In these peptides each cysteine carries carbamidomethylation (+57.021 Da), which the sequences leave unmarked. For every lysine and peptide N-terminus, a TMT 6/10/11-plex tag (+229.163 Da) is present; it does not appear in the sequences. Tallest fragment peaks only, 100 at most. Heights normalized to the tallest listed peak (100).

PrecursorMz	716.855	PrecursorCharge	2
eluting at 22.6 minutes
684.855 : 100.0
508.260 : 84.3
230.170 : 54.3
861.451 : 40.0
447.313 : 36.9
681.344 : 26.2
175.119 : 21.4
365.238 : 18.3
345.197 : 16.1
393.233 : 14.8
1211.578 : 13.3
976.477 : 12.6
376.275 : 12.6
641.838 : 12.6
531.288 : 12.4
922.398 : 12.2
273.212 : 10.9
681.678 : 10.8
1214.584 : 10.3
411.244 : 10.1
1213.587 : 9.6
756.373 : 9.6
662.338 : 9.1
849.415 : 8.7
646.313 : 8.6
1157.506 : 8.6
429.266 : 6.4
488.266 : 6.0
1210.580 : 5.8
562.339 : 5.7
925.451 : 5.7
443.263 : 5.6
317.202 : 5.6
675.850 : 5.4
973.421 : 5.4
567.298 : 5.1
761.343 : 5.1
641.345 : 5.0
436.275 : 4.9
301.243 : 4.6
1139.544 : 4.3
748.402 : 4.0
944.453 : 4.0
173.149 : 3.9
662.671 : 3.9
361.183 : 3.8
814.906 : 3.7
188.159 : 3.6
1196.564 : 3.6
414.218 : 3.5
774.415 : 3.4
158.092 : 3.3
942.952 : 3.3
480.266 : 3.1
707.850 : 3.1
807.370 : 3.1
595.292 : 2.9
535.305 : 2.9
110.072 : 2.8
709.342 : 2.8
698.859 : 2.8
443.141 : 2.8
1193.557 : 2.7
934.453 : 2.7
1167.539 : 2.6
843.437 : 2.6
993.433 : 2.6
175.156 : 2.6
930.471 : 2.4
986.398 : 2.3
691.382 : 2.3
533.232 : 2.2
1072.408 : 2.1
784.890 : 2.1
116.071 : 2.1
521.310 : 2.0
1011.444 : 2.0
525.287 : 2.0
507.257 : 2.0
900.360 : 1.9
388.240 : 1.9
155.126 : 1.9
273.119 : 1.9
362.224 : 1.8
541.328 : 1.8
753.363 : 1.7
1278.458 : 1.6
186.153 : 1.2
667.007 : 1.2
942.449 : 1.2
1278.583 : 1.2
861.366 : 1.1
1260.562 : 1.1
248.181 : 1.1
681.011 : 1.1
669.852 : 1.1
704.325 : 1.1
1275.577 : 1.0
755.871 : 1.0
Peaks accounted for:
* 376.275 = y1 +K
* 447.313 = y2 +A
* 562.339 = y3 +D
* 691.382 = y4 +E
* 925.451 = y6 +SM(ox)
* 393.233 = b1 +Y
* 508.260 = b2 +N(deam)
* 595.292 = b3 +S
* 986.398 = b6 +M(ox)ED
* 774.415 = y5-CH4SO
* 861.451 = y6-CH4SO
* 976.477 = y7-CH4SO
* 807.370 = b5-CH4SO
* 922.398 = b6-CH4SO
* 993.433 = b7-CH4SO
* 365.238 = a1
* 480.266 = a2
* 567.298 = a3
* 684.855 = precursor-CH4SO²⁺
* 707.850 = precursor-H2O²⁺
* 230.170 = tag ion
Putative peptide: YN(deam)SM(ox)EDAK (prob. 0.99)
Mods: deamidation on N2 and oxidation on M4
Elemental formula: C55[13C]8H99N11[15N]2O22S
Monoisotopic mass: 1431.6957 Da
Bonds covered: 7 of 7
Protein: protein disulfide-isomerase (Txndc5, A0ABK0M279)
Position in protein: 107-114
Neutral mass: 1431.695 Da
Residues the ladder does not order: none

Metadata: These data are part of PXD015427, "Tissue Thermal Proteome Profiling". Source species: Rattus norvegicus. Peptides were produced with trypsin as the protease. Precursors were fragmented using HCD; instrument: Q Exactive.